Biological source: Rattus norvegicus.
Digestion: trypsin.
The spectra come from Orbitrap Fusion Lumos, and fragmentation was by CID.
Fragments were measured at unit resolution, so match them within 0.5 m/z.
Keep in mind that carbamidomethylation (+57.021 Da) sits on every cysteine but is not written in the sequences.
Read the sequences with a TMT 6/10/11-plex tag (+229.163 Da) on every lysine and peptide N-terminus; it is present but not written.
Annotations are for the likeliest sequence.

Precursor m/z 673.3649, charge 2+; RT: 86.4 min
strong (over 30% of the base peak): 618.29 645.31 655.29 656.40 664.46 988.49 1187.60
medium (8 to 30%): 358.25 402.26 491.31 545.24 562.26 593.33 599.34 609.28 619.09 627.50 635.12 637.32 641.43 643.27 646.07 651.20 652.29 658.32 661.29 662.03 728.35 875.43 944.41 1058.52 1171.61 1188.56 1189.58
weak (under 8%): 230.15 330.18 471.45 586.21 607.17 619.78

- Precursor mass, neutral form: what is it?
  From (m/z − 1.00728) × 2 we get 1344.715 Da.

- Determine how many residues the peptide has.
  Length: 9 residues.

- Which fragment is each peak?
  402.26 = y3 +NIR, 618.29 = y5 +SE, 875.43 = y7 +QE, 988.49 = y8 +I, 358.25 = b1 +Q, 471.45 = b2 +I, 599.34 = b3 +Q, 728.35 = b4 +E, 944.41 = b6 +SE, 1058.52 = b7 +N, 1171.61 = b8 +I, 330.18 = a1, 664.46 = precursor-H2O++, 619.09 = y5 iso1

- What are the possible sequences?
  - QIQESENIR	0.99

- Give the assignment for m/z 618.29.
  m/z 618.29, ion y5, the last 5 residues (SENIR), charge 1+.

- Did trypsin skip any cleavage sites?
  It has none.

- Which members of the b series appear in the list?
  b1, b2, b3, b4, b6, b7 and b8.